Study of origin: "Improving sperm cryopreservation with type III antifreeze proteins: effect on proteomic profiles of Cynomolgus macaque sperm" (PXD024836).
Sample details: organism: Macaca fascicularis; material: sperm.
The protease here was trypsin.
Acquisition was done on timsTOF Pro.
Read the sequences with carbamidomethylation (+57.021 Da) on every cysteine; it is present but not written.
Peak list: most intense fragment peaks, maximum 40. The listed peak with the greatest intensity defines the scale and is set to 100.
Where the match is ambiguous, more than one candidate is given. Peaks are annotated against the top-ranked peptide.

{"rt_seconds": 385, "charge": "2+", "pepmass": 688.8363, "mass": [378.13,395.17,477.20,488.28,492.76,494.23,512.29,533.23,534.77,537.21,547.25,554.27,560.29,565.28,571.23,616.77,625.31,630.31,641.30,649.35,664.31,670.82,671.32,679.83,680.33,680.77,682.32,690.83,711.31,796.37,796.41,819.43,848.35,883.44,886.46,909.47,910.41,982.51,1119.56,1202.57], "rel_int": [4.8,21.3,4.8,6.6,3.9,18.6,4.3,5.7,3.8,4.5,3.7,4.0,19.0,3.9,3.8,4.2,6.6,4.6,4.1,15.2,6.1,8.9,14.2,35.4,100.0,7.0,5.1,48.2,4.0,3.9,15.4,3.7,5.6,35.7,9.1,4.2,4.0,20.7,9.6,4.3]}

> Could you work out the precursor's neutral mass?
1375.658 Da, found by subtracting 1.00728 from the m/z and multiplying the difference by 2.

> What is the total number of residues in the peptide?
The peptide has 11 residues.

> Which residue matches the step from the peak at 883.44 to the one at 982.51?
The gap is 99.07, which matches valine (V), residue mass 99.07.

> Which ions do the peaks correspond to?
{"precursor-NH3 2+": 680.33, "y7": 883.44, "precursor-H2O 2+": 679.83, "b3": 395.17, "y8": 982.51, "y9 2+": 560.29, "b4": 494.23, "y6": 796.41, "y5": 649.35, "y9": 1119.56, "b7-NH3": 848.35, "b4-NH3": 477.20, "b3-NH3": 378.13, "y4": 512.29, "b10": 1202.57, "b6-NH3": 711.31}

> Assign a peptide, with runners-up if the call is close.
QEHVSFHHSIR [secure]

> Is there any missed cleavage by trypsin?
Missed sites: 0.

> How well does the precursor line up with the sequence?
The calculated value is m/z 688.8445, and the resulting error is -12.0 ppm.

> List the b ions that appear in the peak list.
b3, b4 and b10.